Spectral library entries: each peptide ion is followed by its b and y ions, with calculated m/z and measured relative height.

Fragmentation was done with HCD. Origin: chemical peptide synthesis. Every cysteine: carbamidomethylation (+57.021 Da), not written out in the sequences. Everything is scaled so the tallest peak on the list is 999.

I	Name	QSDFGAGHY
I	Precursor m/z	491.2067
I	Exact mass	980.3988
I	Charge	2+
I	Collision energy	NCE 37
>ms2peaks
182.081[128] y(1);
216.098[90] b(2);
224.103[14] y(4) 2+;
319.140[973] y(2);
326.148[33] y(6) 2+;
331.125[42] b(3);
376.162[602] y(3);
400.670[98] b(8) 2+;
447.199[286] y(4);
504.220[999] y(5);
535.215[11] b(5);
651.289[256] y(6);
663.273[10] b(7);
766.315[96] y(7);
800.332[9] b(8);
853.348[72] y(8)

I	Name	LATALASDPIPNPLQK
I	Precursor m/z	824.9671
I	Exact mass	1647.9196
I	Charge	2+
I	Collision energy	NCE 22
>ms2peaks
147.113[171] y(1);
185.128[83] b(2);
275.171[111] y(2);
286.176[83] b(3);
357.213[238] b(4);
470.297[295] b(5);
485.308[355] y(4);
541.334[335] b(6);
628.366[113] b(7);
696.404[819] y(6);
732.906[125] y(14) 2+;
743.393[670] b(8);
809.488[59] y(7);
840.446[83] b(9);
906.541[999] y(8);
953.530[362] b(10);
1021.568[236] y(9);
1108.600[555] y(10);
1164.626[146] b(12);
1179.637[371] y(11);
1292.721[104] y(12)

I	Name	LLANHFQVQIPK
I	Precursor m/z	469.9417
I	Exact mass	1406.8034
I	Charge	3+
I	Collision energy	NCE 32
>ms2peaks
147.113[107] y(1);
227.175[101] b(2);
244.166[999] y(2);
357.250[78] y(3);
485.308[29] y(4);
498.785[247] y(8) 2+;
526.288[5] b(9) 2+;
549.314[11] b(5);
555.806[82] y(9) 2+;
584.377[67] y(5);
591.325[220] y(10) 2+;
647.867[176] y(11) 2+;
712.435[85] y(6);
824.441[15] b(7);
859.504[149] y(7);
996.562[33] y(8);
1051.568[98] b(9)

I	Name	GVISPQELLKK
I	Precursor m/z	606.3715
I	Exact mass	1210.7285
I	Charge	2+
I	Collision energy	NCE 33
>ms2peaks
147.113[136] y(1);
157.097[235] b(2);
270.181[241] b(3);
275.208[112] y(2);
357.213[141] b(4);
379.742[15] y(6) 2+;
388.292[83] y(3);
428.269[659] y(7) 2+;
454.266[13] b(5);
471.785[355] y(8) 2+;
501.376[102] y(4);
528.327[90] y(9) 2+;
577.861[9] y(10) 2+;
582.325[26] b(6);
630.419[118] y(5);
711.367[15] b(7);
758.477[104] y(6);
824.451[12] b(8);
855.530[999] y(7);
937.535[12] b(9);
942.562[850] y(8);
1055.646[308] y(9)

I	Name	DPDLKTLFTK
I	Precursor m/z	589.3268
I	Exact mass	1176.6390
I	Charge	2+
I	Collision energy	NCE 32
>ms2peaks
147.113[111] y(1);
213.087[178] b(2);
248.160[127] y(2);
328.114[199] b(3);
369.231[5] y(6) 2+;
395.229[58] y(3);
425.773[66] y(7) 2+;
441.198[45] b(4);
465.750[2] b(8) 2+;
483.287[91] y(8) 2+;
508.313[31] y(4);
516.274[3] b(9) 2+;
531.813[999] y(9) 2+;
569.293[11] b(5);
609.361[135] y(5);
670.341[14] b(6);
737.456[148] y(6);
783.425[16] b(7);
850.540[125] y(7);
930.493[18] b(8);
965.567[98] y(8);
1031.541[11] b(9);
1062.619[3] y(9)

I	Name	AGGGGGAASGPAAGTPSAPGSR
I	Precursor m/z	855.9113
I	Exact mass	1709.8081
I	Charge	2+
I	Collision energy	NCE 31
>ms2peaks
129.066[12] b(2);
175.119[49] y(1);
186.087[24] b(3);
243.109[44] b(4);
262.151[20] y(2);
300.130[83] b(5);
319.172[40] y(3);
357.152[172] b(6);
416.225[883] y(4);
428.189[314] b(7);
487.262[133] y(5);
499.226[203] b(8);
534.775[45] y(12) 2+;
563.286[12] y(13) 2+;
574.294[55] y(6);
586.258[117] b(9);
606.802[6] y(14) 2+;
642.321[14] y(15) 2+;
643.279[95] b(10);
671.347[999] y(7);
706.350[6] y(17) 2+;
734.861[9] y(18) 2+;
740.332[23] b(11);
763.371[6] y(19) 2+;
772.395[131] y(8);
791.882[16] y(20) 2+;
811.369[110] b(12);
820.393[12] y(21) 2+;
829.416[648] y(9);
882.406[100] b(13);
900.453[289] y(10);
939.428[30] b(14);
971.490[64] y(11);
1040.476[72] b(15);
1068.543[574] y(12);
1125.565[621] y(13);
1212.597[642] y(14);
1224.560[9] b(17);
1283.634[314] y(15);
1295.597[34] b(18);
1354.671[50] y(16);
1411.692[23] y(17);
1468.714[10] y(18)

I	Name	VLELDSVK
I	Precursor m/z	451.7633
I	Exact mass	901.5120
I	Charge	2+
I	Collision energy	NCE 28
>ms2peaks
147.113[25] y(1);
213.160[261] b(2);
246.181[18] y(2);
333.213[64] y(3);
342.202[31] b(3);
402.229[50] y(7) 2+;
448.240[63] y(4);
455.286[1] b(4);
561.324[183] y(5);
570.313[1] b(5);
657.345[7] b(6);
690.367[999] y(6);
803.451[361] y(7)

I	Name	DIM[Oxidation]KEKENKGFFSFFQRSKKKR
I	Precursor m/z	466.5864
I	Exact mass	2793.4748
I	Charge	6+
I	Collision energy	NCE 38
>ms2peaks
175.119[999] y(1);
229.118[74] b(2);
303.214[183] y(2);
359.893[44] y(8) 3+;
401.772[61] y(6) 2+;
408.916[94] y(9) 3+;
431.309[74] y(3);
437.926[59] y(10) 3+;
465.801[332] y(7) 2+;
486.949[41] y(11) 3+;
539.336[998] y(8) 2+;
612.870[532] y(9) 2+;
646.436[111] y(5);
656.386[759] y(10) 2+;
721.404[86] y(17) 3+;
729.920[329] y(11) 2+;
831.965[125] y(13) 2+

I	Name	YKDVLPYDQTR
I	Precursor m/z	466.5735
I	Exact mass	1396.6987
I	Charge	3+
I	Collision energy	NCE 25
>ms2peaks
175.119[18] y(1);
260.130[13] y(4) 2+;
276.167[41] y(2);
292.166[34] b(2);
310.176[26] b(5) 2+;
358.703[79] b(6) 2+;
390.188[999] y(6) 2+;
404.225[137] y(3);
407.193[46] b(3);
440.234[5] b(7) 2+;
446.730[23] y(7) 2+;
506.261[228] b(4);
519.252[563] y(4);
617.825[19] y(10) 2+;
619.345[326] b(5);
682.315[422] y(5);
716.398[80] b(6);
779.368[700] y(6);
879.461[6] b(7)